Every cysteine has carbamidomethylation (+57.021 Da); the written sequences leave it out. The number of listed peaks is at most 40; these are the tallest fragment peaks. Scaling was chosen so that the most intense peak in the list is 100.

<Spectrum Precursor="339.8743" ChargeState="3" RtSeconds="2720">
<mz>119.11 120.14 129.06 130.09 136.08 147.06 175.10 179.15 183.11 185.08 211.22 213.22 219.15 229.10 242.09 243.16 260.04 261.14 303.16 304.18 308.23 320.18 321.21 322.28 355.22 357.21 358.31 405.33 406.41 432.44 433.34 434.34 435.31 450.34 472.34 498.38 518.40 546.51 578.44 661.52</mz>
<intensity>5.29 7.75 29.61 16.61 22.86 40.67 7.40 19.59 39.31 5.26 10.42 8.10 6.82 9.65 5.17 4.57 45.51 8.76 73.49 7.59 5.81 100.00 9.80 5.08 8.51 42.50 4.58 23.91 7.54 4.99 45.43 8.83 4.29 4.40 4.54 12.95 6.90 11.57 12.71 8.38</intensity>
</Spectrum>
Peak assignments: y1 +K (147.06), y2 +L (260.04), y3 +P (357.21), y3^2 (179.15), y4 +D (472.34), b2 +YR (320.18), b3 +I (433.34), b4 +I (546.51), b5 +D (661.52), y1-H2O (129.06), b2-NH3 (303.16), a3 (405.33), Imm-Y (136.08), y3 13C (358.31), b3 13C (434.34)
Possible identities:
#1 YRIIDPLK, confident, 99%
Molecular formula: C48H80N12O12
Theoretical neutral mass: 1016.6019 Da
Error: -0.8 ppm
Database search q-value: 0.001

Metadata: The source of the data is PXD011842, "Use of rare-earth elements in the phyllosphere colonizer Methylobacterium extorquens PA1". Species sampled: Methylorubrum extorquens PA1. The sample: strain: PA1; material: bacterial cells. The protein sample was treated with trypsin for digestion. Peptides were fragmented with HCD and the spectra were recorded on Orbitrap Fusion. Fragments were measured at unit resolution, so match them within 0.5 m/z.